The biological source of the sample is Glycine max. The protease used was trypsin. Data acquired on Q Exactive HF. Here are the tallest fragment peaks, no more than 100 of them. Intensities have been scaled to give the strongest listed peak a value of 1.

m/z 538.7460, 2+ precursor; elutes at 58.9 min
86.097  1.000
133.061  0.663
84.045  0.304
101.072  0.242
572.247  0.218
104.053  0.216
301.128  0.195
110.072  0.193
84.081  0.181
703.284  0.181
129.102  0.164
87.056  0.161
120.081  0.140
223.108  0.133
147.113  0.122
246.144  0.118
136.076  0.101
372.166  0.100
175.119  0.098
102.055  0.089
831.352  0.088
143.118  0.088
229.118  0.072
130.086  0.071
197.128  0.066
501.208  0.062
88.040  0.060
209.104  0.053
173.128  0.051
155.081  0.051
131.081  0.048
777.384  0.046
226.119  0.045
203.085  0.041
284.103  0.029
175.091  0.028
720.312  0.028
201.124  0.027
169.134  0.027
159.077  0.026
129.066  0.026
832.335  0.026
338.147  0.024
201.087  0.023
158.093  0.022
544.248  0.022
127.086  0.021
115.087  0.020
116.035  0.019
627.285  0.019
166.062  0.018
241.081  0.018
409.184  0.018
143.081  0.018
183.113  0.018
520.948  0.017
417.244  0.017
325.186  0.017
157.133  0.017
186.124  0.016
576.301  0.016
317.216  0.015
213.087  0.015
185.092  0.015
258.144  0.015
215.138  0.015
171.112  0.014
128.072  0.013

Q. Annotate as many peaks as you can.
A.
84.045	immonium E-H2O
86.097	immonium L/I
87.056	immonium N
101.072	immonium Q
102.055	immonium E
104.053	immonium M
110.072	immonium H
116.035	y1-NH3
133.061	y1
136.076	immonium Y
175.091	int(AM-CO)
201.087	int(AE)
203.085	int(AM)
209.104	int(HA)
229.118	y2-NH3
246.144	y2
301.128	b2
338.147	int(HAE)
372.166	b3
409.184	int(HAEA)
501.208	b4
544.248	a5
572.247	b5
703.284	b6
831.352	b7

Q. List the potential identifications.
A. YHAEAMQLN [99%]

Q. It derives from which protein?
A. RRM domain-containing protein (LOC100817317, I1LK48), residues 239 to 247 (not unique: other genes encoding it, 2).

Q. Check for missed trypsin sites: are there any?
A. Count: 0.